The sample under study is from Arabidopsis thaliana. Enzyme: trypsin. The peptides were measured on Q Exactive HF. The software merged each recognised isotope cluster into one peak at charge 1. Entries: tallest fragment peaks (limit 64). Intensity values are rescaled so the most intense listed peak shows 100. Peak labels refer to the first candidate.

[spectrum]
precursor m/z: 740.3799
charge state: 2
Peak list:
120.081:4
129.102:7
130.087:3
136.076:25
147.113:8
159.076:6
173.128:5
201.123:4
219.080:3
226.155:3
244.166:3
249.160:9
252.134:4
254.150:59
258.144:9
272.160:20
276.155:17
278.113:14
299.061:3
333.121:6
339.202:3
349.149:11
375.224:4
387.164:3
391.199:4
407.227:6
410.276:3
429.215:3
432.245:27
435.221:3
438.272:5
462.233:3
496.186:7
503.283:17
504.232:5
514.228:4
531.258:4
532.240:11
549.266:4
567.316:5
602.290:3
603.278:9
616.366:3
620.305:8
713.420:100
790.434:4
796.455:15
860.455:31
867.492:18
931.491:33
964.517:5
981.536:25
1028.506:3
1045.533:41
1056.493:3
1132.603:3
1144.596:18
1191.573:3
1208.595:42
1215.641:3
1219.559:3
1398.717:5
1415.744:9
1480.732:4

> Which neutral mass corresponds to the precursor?
The calculation (m/z − 1.00728) × 2 returns 1478.745 Da.

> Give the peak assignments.
m/z 147.113: y1+
m/z 276.155: y2+
m/z 375.224: y3+
m/z 432.245: y4+
m/z 503.283: y5+
m/z 616.366: y6+
m/z 713.420: y7+
m/z 860.455: y8+
m/z 931.491: y9+
m/z 1045.533: y10+
m/z 1208.595: y11+
m/z 159.076: b2+
m/z 272.160: b3+
m/z 435.221: b4+
m/z 549.266: b5+
m/z 620.305: b6+
m/z 129.102: y1-H2O+
m/z 130.087: y1-NH3+
m/z 258.144: y2-H2O+
m/z 796.455: y8-CH4SO+
m/z 867.492: y9-CH4SO+
m/z 981.536: y10-CH4SO+
m/z 1028.506: y10-NH3+
m/z 1144.596: y11-CH4SO+
m/z 1191.573: y11-NH3+
m/z 254.150: b3-H2O+
m/z 531.258: b5-H2O+
m/z 532.240: b5-NH3+
m/z 602.290: b6-H2O+
m/z 603.278: b6-NH3+
m/z 244.166: a3+
m/z 407.227: a4+
m/z 173.128: int(SI-CO)
m/z 201.123: int(SI)
m/z 219.080: int(AM[+15.9949])
m/z 278.113: int(YN)
m/z 333.121: int(NAM[+15.9949])
m/z 339.202: int(PLAG)
m/z 349.149: int(YNA)
m/z 391.199: int(IYN)
m/z 429.215: int(AM[+15.9949]PL)
m/z 438.272: int(PLAGV)
m/z 462.233: int(IYNA)
m/z 496.186: int(YNAM[+15.9949])
m/z 567.316: int(PLAGVE)
m/z 136.076: imm Y

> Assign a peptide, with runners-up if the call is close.
ASIYNAM[+15.9949]PLAGVEK
Assignment confidence: near certain, 99%
Runners-up: -

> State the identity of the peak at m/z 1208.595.
That peak, m/z 1208.595, is y11+: the last 11 residues (YNAMPLAGVEK), charge 1+.